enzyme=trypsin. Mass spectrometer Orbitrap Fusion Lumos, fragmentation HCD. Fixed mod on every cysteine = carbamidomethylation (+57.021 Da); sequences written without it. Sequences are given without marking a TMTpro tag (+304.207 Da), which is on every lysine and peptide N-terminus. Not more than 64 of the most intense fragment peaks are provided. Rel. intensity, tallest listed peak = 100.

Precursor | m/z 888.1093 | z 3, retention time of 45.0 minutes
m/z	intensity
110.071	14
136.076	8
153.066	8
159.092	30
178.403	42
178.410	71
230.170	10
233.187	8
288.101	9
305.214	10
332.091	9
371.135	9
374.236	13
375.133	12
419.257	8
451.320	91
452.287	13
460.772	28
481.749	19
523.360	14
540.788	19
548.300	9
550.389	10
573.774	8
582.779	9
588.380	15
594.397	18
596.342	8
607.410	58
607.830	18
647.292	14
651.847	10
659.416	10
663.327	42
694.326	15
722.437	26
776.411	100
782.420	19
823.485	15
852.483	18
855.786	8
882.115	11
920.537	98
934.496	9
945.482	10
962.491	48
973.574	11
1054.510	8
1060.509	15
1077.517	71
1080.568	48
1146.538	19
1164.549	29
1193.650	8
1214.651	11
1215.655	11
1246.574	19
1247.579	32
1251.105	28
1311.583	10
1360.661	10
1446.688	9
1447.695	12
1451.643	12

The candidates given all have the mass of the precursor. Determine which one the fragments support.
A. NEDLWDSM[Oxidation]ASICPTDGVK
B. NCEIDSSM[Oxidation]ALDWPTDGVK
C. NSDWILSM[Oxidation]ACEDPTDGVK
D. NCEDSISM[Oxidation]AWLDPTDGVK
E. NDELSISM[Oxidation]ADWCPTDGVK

A, that is, NEDLWDSM[Oxidation]ASICPTDGVK.

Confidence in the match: very high, 99%
Marked peaks: Imm-W = 159.092, tag ion = 305.214, b1 = 419.257, y1 = 451.320, y6^2+ = 460.772, y7^2+ = 540.788, b2 = 548.300, y2 = 550.389, y3 = 607.410, b3 = 663.327, y4 = 722.437, b4 = 776.411, y5 = 823.485, y6 = 920.537, a5 = 934.496, b5 = 962.491, b6 = 1077.517, y7 = 1080.568, b7-H2O = 1146.538, b7 = 1164.549, y8 = 1193.650, b8-CH4SO = 1247.579, b8 = 1311.583, b10-H2O = 1451.643